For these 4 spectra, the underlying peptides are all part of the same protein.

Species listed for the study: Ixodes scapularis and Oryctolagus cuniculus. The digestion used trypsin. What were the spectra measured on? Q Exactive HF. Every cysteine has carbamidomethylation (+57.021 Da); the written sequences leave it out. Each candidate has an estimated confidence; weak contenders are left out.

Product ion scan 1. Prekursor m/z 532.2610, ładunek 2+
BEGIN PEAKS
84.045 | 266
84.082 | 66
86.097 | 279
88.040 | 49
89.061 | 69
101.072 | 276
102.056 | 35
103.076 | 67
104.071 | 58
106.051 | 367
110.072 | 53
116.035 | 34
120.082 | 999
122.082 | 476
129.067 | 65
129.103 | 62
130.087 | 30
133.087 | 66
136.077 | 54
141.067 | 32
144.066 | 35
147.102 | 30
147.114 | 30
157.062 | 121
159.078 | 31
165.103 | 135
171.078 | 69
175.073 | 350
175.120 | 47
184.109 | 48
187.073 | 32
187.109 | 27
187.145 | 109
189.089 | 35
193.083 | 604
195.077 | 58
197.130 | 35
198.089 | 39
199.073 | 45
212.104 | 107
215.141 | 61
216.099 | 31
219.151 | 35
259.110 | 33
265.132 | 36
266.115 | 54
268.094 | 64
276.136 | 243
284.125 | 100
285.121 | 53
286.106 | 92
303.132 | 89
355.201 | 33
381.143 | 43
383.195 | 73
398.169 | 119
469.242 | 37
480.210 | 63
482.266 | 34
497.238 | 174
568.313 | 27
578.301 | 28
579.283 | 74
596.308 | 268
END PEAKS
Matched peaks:
* 106.051 = y1
* 193.083 = y2
* 212.104 = b2
* 398.169 = b4
* 497.238 = b5
* 596.308 = b6
* 88.040 = y1-H2O
* 175.073 = y2-H2O
* 303.132 = y3-H2O
* 195.077 = b2-NH3
* 265.132 = b3-H2O
* 266.115 = b3-NH3
* 381.143 = b4-NH3
* 480.210 = b5-NH3
* 578.301 = b6-H2O
* 579.283 = b6-NH3
* 184.109 = a2
* 469.242 = a5
* 568.313 = a6
* 159.078 = int(AD-CO)
* 187.073 = int(AD)
* 198.089 = int(QS-H2O)
* 216.099 = int(QS)
* 276.136 = int(FQ)
* 284.125 = int(PAD)
* 383.195 = int(PADV)
* 482.266 = int(PADVV)
* 84.045 = Imm-Q-NH3
* 101.072 = Imm-Q
* 120.082 = Imm-F
Candidate: NPADVVFQSS
Conf.: near certain, 99%
Alternative assignments: none in contention

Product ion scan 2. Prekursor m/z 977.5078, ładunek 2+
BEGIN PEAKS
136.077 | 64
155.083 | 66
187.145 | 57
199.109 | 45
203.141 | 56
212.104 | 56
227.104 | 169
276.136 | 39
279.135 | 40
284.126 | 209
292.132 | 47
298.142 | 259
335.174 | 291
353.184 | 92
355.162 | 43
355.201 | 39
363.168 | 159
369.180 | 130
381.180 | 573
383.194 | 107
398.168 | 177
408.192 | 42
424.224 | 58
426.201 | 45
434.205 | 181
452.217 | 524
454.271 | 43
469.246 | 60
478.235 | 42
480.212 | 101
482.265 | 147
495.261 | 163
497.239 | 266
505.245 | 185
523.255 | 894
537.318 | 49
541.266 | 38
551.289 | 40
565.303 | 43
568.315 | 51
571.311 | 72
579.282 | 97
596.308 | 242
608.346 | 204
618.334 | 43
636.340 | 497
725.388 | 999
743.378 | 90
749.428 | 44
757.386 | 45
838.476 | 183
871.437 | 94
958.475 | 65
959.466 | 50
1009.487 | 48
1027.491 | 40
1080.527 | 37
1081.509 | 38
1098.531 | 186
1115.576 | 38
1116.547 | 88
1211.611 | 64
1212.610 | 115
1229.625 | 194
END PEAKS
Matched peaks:
* 203.141 = y2
* 571.311 = y6
* 725.388 = y8
* 838.476 = y9
* 212.104 = b2
* 398.168 = b4
* 497.239 = b5
* 596.308 = b6
* 743.378 = b7
* 871.437 = b8
* 958.475 = b9
* 1116.547 = b11
* 1229.625 = b12
* 480.212 = b5-NH3
* 579.282 = b6-NH3
* 1027.491 = b10-H2O
* 1098.531 = b11-H2O
* 1212.610 = b12-NH3
* 469.246 = a5
* 568.315 = a6
* 284.126 = int(PAD)
* 298.142 = int(PEA)
* 355.162 = int(GPEA)
* 363.168 = int(FQS)
* 369.180 = int(PEAA)
* 381.180 = int(PGPE)
* 383.194 = int(PADV)
* 452.217 = int(PGPEA)
* 482.265 = int(PADVV)
* 523.255 = int(PGPEAA)
Candidate: NPADVVFQSSALPGPEAAIA
Conf.: near certain, 99%
Alternative assignments: none in contention

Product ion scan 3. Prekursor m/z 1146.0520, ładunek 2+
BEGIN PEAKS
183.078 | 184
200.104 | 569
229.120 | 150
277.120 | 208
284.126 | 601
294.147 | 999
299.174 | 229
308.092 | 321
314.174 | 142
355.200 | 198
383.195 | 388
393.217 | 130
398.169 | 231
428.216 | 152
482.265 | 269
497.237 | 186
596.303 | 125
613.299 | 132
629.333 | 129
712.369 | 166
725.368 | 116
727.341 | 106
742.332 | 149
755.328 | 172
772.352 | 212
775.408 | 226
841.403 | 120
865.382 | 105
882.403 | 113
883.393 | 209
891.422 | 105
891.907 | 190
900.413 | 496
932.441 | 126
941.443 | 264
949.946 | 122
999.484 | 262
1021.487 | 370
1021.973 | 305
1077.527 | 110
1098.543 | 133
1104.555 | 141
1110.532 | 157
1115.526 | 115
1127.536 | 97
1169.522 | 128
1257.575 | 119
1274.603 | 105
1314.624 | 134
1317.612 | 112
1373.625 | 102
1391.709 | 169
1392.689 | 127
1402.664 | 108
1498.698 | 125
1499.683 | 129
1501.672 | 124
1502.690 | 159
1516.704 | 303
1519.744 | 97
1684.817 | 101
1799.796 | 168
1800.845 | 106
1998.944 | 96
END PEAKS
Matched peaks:
* 294.147 = y2
* 393.217 = y3
* 775.408 = y7
* 1391.709 = y13
* 1519.744 = y14
* 932.441 = y17²⁺
* 1110.532 = y20²⁺
* 200.104 = b2
* 299.174 = b3
* 428.216 = b4
* 772.352 = b7
* 900.413 = b8
* 1402.664 = b13
* 1516.704 = b14
* 1799.796 = b17
* 949.946 = b18²⁺
* 999.484 = b19²⁺
* 277.120 = y2-NH3
* 183.078 = b2-NH3
* 755.328 = b7-NH3
* 882.403 = b8-H2O
* 883.393 = b8-NH3
* 1169.522 = b11-H2O
* 1498.698 = b14-H2O
* 1499.683 = b14-NH3
* 891.907 = b17-NH3²⁺
* 941.443 = b18-NH3²⁺
* 229.120 = int(VE)
* 284.126 = int(PAD)
* 314.174 = int(DVV)
* 383.195 = int(PADV)
* 398.169 = int(NPAD)
* 482.265 = int(PADVV)
* 629.333 = int(PADVVF)
Candidate: AQVETNEQGTESKNPADVVFQ
Conf.: near certain, 99%
Alternative assignments: none in contention

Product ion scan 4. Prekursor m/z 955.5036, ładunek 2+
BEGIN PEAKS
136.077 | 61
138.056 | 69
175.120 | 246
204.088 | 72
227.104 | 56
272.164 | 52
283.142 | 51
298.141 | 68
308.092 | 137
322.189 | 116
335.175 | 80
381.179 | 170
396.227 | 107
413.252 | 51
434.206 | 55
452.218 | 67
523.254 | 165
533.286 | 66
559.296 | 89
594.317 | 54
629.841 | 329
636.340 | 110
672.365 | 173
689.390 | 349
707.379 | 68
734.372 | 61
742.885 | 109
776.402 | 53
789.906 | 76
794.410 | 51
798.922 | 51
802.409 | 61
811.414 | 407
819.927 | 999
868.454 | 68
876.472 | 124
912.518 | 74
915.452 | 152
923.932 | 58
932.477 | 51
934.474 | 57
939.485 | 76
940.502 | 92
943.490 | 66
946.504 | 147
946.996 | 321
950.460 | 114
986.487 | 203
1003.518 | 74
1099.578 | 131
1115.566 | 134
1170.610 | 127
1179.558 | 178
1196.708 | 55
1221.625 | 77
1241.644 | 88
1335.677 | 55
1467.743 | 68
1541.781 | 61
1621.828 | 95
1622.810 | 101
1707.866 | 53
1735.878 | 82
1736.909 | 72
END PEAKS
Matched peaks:
* 175.120 = y1
* 322.189 = y2
* 689.390 = y5
* 932.477 = y7
* 1003.518 = y8
* 594.317 = y10²⁺
* 629.841 = y11²⁺
* 742.885 = y13²⁺
* 1541.781 = y14
* 819.927 = y15²⁺
* 876.472 = y16²⁺
* 272.164 = b3
* 794.410 = b9
* 1221.625 = b13
* 1735.878 = b17
* 868.454 = b17²⁺
* 672.365 = y5-NH3
* 915.452 = y7-NH3
* 986.487 = y8-NH3
* 1099.578 = y9-NH3
* 1170.610 = y10-NH3
* 1241.644 = y11-NH3
* 1467.743 = y13-NH3
* 734.372 = y13-NH3²⁺
* 1621.828 = y15-NH3
* 811.414 = y15-NH3²⁺
* 776.402 = b9-H2O
* 946.504 = prec-H2O²⁺
* 946.996 = prec-NH3²⁺
* 227.104 = int(PE)
* 298.141 = int(PEA)
* 381.179 = int(PGPE)
* 452.218 = int(PGPEA)
* 523.254 = int(PGPEAA)
Candidate: SALPGPEAAIANEPNRFR
Conf.: near certain, 99%
Alternative assignments: none in contention

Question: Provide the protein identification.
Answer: Cuticular protein, putative (IscW_ISCW024407, B7PPI1, Ixodes scapularis).

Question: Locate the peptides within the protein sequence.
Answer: AQVETNEQGTESKNPADVVFQ (68-88), NPADVVFQSS (81-90), NPADVVFQSSALPGPEAAIA (81-100), SALPGPEAAIANEPNRFR (90-107).

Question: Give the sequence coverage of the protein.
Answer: The coverage comes to 40 of 117 residues, or 34%.